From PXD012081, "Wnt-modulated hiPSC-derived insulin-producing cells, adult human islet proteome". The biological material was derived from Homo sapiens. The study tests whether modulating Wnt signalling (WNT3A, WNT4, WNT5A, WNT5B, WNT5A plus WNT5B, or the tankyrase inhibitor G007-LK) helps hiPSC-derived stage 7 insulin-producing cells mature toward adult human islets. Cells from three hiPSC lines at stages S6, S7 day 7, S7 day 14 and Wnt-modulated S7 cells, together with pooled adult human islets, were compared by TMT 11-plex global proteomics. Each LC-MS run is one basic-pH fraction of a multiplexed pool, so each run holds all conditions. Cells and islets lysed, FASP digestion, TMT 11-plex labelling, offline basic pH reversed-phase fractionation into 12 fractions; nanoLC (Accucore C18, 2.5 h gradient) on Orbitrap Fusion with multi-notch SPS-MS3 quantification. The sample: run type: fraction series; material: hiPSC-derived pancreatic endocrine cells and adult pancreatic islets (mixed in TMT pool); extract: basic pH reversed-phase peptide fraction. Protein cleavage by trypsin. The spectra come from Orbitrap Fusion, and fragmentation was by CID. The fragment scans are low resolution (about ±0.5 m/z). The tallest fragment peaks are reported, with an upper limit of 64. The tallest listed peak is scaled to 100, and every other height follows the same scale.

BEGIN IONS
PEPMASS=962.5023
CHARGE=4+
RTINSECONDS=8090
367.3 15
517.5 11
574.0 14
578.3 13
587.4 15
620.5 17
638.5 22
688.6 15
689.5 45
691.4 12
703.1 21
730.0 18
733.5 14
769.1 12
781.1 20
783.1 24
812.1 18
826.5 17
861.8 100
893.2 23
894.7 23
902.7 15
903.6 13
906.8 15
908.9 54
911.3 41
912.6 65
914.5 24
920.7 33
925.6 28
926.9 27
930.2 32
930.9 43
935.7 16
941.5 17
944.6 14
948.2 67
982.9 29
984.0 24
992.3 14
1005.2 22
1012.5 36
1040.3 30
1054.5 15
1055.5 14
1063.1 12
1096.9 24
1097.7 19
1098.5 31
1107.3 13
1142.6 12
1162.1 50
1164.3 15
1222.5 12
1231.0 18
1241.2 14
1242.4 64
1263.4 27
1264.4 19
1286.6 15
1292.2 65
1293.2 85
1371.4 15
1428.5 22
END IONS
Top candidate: [TMT6plex]-K[TMT6plex]PWYLEEC[Carbamidomethyl]SSTLATTYSSGESYDK[TMT6plex]K[TMT6plex] - 99%
Modifications: a TMT 6/10/11-plex tag on the N-terminus, a TMT 6/10/11-plex tag on K1, carbamidomethylation on C8, a TMT 6/10/11-plex tag on K24 and a TMT 6/10/11-plex tag on K25
Calculated monoisotopic mass: 3845.9845 Da
Explained intensity: 26%
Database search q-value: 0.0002
Protein match: Proprotein convertase subtilisin/kexin type 5 (PCSK5, Q92824)
Protein positions: 344-368
Taxon: Homo sapiens
Matched peaks:
367.3: y_2 2+
517.5: b_4 2+
574.0: b_5 2+
587.4: b_1
638.5: b_6 2+
703.1: b_7 2+
730.0: y_9 2+
733.5: y_2
783.1: b_8 2+
826.5: b_9 2+
912.6: y_12 2+
920.7: b_11 2+
948.2: y_13 2+
1012.5: b_13 2+
1063.1: b_14 2+
1098.5: y_5 or y_16 2+
1222.5: y_18 2+
1286.6: y_19 2+